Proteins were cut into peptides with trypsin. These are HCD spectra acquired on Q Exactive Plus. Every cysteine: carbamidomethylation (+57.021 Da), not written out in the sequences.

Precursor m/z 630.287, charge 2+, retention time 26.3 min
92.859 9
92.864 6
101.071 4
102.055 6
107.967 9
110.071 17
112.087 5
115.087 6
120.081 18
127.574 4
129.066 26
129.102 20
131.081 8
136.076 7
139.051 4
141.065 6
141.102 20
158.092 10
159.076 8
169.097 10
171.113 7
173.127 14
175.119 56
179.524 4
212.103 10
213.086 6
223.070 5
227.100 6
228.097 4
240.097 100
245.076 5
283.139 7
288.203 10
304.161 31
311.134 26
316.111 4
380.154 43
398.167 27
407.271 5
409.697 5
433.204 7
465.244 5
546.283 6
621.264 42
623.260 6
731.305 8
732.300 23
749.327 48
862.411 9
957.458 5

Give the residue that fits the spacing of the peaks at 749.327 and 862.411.
The peaks are 113.084 apart, matching leucine or isoleucine (L/I) with residue mass 113.084.

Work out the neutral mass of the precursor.
In daltons, 1258.559, from (m/z − 1.00728) × 2.

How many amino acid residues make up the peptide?
Residue count: 11.

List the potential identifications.
1. (-17.03)-QQASIQGMEER - 0.99

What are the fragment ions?
ion	m/z
immonium Q	101.071
immonium E	102.055
immonium R-NH3	112.087
internal AS-CO	131.081
internal AS-H2O	141.065
y1-NH3	158.092
internal AS	159.076
y1	175.119
a2	212.103
b2-NH3	223.070
b2	240.097
a3	283.139
y2	304.161
b3	311.134
b4-H2O	380.154
b4	398.167
y3	433.204
y5	621.264
y6-H2O	731.305
y6-NH3	732.300
y6	749.327
y7	862.411